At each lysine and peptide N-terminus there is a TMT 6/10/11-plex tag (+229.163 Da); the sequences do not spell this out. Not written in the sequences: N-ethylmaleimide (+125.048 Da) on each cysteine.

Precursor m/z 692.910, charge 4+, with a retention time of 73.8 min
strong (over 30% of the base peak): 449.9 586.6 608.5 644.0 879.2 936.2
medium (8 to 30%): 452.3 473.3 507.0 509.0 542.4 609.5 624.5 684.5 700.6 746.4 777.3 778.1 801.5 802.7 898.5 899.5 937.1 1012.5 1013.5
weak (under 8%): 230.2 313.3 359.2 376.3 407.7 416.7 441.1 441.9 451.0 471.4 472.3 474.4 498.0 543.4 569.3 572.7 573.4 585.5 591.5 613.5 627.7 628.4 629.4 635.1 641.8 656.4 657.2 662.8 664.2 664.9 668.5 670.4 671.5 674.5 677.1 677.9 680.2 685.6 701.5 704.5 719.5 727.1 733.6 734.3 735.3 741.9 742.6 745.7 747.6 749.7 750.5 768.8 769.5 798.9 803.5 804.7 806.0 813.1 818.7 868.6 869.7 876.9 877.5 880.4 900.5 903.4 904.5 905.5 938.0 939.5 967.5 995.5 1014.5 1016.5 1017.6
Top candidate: QGNMTAALQAALKNPPINTK 99%
Theoretical neutral mass: 2767.5987 Da
Matched intensity: 51%
Backbone bonds with an ion: 12 of 19
Taxon: Mus musculus
Order taken from the database: Q1-A7, N18-T19
Peak annotations: y1 376.3 | y6 2+ 449.9 | b7 2+ 452.3 | y7 2+ 507.0 | b8 2+ 509.0 | y11 3+ 542.4 | y3 591.5 | b10 2+ 608.5 | b11 2+ 644.0 | b12 2+ 700.6 | y4 704.5 | y10 2+ 777.3 | y5 801.5 | b13 2+ 879.2 | y6 898.5 | y6 isotope 899.5 | b7 903.4 | b7 isotope 904.5 | b14 2+ 936.2 | y7 1012.5 | y7 isotope 1013.5 | b8 1016.5 | b8 isotope 1017.6

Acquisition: This sample is of Mus musculus origin. Proteins were subjected to digestion with trypsin. Recorded with CID fragmentation (instrument: LTQ Orbitrap Velos). Fragment tolerance: 0.5 m/z.